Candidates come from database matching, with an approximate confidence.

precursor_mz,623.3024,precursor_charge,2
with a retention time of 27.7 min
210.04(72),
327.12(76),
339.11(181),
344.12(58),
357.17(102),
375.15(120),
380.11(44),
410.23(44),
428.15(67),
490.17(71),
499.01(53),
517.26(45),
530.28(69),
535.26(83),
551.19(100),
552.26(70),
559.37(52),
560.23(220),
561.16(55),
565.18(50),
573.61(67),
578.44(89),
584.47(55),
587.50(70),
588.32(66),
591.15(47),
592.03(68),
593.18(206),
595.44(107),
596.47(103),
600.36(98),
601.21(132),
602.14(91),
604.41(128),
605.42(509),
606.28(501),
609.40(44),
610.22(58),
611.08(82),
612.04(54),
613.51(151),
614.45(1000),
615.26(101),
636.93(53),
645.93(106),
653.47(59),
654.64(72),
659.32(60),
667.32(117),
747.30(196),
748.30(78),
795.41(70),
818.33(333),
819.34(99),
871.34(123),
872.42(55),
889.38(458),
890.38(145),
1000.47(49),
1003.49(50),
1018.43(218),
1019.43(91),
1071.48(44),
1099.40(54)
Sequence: [Formyl]-AKEAAEQDVEK
Confidence: medium
Other possibilities: none
Measured neutral mass: 1244.590 Da
Explained peaks: 375.15 -> y3 | 490.17 -> y4 | 747.30 -> y6 | 818.33 -> y7 | 889.38 -> y8 | 1018.43 -> y9 | 357.17 -> b3 | 428.15 -> b4 | 871.34 -> b8 | 1099.40 -> b10 | 601.21 -> y5-NH3 | 1000.47 -> y9-H2O | 210.04 -> b2-H2O | 339.11 -> b3-H2O | 410.23 -> b4-H2O | 610.22 -> b6-H2O | 1071.48 -> a10 | 614.45 -> prec-H2O 2+ | 748.30 -> y6 isotope | 819.34 -> y7 isotope | 890.38 -> y8 isotope | 1019.43 -> y9 isotope

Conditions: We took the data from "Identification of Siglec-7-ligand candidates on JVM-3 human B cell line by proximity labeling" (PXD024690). Species: Homo sapiens. Recorded for this sample: strain: JVM-3; material: cells; treatment: Siglec-7(R124A)-Fc binding-deficient control bait; extract: streptavidin pull-down of proximity-biotinylated proteins. Digested with trypsin. Note that the data were acquired on LTQ Orbitrap Elite with CID fragmentation. The fragment scans are low resolution (about ±0.5 m/z).